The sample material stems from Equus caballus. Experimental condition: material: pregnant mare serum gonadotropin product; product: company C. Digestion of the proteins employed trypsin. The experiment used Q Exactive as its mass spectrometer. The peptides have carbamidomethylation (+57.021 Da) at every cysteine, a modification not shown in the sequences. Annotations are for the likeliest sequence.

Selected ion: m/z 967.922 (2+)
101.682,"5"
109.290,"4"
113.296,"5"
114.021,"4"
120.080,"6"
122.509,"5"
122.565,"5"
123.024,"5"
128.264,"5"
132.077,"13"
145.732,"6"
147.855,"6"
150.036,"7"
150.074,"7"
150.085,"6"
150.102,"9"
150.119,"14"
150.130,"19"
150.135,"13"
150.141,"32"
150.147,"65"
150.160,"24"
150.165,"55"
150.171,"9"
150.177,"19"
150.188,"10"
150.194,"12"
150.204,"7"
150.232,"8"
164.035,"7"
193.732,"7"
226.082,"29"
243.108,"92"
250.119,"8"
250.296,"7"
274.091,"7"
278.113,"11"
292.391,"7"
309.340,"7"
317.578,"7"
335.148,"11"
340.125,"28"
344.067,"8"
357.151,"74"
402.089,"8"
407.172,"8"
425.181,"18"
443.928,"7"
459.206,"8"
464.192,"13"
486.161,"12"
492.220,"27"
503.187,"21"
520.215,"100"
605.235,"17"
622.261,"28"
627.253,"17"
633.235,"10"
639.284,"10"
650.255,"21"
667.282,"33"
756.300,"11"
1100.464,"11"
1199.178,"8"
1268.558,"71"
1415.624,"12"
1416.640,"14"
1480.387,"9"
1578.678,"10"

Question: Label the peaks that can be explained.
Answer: 335.148 (y(2)) | 464.192 (y(3)) | 627.253 (y(4)) | 756.300 (y(5)) | 1100.464 (y(9)) | 1268.558 (y(11)) | 1415.624 (y(12)) | 1578.678 (y(13)) | 243.108 (b(2)) | 357.151 (b(3)) | 520.215 (b(4)) | 667.282 (b(5)) | 226.082 (b(2)-NH3) | 340.125 (b(3)-NH3) | 503.187 (b(4)-NH3) | 650.255 (b(5)-NH3) | 492.220 (a(4)) | 639.284 (a(5)) | 250.119 (internal-NY-CO) | 278.113 (internal-NY) | 425.181 (internal-NYF) | 120.080 (Imm-F)

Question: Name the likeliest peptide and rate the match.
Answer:
#1 NQNYFPAGSTVEYECR, confident, 99%

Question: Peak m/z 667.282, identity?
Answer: The peak at m/z 667.282 is b(5): the first 5 residues (NQNYF), charge 1+.

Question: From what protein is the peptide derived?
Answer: Sushi domain-containing protein (F6XBQ7), residues 112 to 127; number of other genes with the same peptide: 9.